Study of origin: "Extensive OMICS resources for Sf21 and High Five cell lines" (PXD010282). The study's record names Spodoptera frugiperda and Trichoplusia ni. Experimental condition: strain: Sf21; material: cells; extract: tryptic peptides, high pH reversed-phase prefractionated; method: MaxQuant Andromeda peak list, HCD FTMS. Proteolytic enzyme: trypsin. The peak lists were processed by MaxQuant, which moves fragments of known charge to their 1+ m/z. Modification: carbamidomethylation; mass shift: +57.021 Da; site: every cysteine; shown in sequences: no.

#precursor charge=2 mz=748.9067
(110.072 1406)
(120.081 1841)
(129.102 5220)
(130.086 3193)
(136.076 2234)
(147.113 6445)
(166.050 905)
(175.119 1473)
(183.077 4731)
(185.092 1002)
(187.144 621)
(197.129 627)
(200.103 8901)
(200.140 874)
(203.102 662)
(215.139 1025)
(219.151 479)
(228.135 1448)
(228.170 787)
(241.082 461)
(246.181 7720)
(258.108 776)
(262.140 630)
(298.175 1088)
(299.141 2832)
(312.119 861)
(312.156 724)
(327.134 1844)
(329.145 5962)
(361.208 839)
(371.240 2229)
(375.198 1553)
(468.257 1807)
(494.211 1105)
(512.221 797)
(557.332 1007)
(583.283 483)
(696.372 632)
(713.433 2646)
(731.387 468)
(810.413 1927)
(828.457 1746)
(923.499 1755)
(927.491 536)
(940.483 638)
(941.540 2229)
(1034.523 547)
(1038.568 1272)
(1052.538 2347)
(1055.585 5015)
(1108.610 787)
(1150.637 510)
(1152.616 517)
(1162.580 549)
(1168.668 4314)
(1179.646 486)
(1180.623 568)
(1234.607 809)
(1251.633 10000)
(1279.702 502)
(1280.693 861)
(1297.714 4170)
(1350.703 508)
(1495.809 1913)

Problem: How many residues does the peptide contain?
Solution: Peptide length = 13 residues.

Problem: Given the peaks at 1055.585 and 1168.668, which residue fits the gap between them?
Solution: The separation is 113.083, consistent with leucine or isoleucine (L/I) at residue mass 113.084.

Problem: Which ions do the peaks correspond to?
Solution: b11+ 1251.633, b2+ 200.103, y2+ 246.181, y1+ 147.113, b3+ 329.145, y1-H2O+ 129.102, y9+ 1055.585, b2-NH3+ 183.077, y10+ 1168.668, y11+ 1297.714, y1-NH3+ 130.086, y6+ 713.433, y8+ 941.540, internal-DRPV 468.257, y7+ 828.457, internal-LN 228.135, y5+ 557.332, internal-LN-CO 200.140, y11-NH3+ 1280.693, b3-NH3+ 312.119, y3+ 361.208, b11-NH3+ 1234.607, y2-H2O+ 228.170, internal-QE 258.108, internal-PVD 312.156, b8+ 940.483, internal-PV 197.129, b12+ 1350.703, y11-H2O+ 1279.702

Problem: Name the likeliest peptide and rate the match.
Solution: AQELNLDRPVDVK
Est. probability: 99%
Next best: none close